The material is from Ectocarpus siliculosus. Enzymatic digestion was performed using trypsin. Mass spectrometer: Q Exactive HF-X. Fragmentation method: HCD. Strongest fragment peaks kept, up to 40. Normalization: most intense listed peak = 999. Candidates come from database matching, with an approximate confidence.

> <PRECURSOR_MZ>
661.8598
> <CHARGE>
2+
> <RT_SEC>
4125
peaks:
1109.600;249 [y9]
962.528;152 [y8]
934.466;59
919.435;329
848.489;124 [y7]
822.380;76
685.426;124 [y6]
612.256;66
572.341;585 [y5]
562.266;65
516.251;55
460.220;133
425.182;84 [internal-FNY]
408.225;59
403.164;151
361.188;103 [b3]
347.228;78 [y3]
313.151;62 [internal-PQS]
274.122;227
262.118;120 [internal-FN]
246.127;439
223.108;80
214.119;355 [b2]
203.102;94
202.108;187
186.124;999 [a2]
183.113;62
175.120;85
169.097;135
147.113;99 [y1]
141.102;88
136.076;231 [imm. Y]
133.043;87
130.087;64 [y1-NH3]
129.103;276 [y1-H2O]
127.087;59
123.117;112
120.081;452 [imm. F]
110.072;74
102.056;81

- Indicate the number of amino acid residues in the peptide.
  11 residues.

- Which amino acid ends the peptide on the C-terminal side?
  Lysine (K).

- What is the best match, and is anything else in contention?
  NVFNYLPQSIK 99%

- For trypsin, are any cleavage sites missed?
  The peptide contains none.

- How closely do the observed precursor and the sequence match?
  Using the theoretical m/z of 661.8588, one obtains an error of +1.5 ppm.